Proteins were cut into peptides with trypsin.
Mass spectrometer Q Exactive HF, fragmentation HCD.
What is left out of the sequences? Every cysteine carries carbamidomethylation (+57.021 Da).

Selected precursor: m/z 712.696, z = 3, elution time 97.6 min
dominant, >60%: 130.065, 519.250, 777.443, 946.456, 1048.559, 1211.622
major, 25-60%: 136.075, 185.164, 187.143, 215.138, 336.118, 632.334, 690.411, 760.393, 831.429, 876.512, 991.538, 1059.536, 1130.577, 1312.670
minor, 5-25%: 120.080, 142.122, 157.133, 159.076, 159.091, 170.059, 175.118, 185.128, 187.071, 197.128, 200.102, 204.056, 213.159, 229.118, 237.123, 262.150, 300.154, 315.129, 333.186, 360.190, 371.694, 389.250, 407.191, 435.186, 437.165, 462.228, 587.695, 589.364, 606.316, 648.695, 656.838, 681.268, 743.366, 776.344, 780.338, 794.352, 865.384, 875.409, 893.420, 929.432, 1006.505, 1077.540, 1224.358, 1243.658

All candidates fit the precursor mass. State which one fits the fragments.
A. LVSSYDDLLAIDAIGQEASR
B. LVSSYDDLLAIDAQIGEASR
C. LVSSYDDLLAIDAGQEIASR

B, namely LVSSYDDLLAIDAQIGEASR. Tally of matched b and y ions: 15 for A, 17 for B and 14 for C.

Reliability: firm, 99%
Peak identities:
ion	m/z
y1	175.12
y2	262.15
y3	333.19
y4	462.23
y5	519.25
y6	632.33
y7	760.39
y8	831.43
y9	946.46
y10	1059.54
y11	1130.58
y12	1243.66
b2	213.16
b7	780.34
b8	893.42
b9	1006.51
b10	1077.54
y7-NH3	743.37
y7-H2O++	371.69
y9-NH3	929.43
b8-H2O	875.41
a2	185.16
int LA-CO	157.13
int AS	159.08
int LA	185.13
int DA	187.07
int AQ	200.10
int DL	229.12
int AID	300.15
int DAQ	315.13
immonium Y	136.08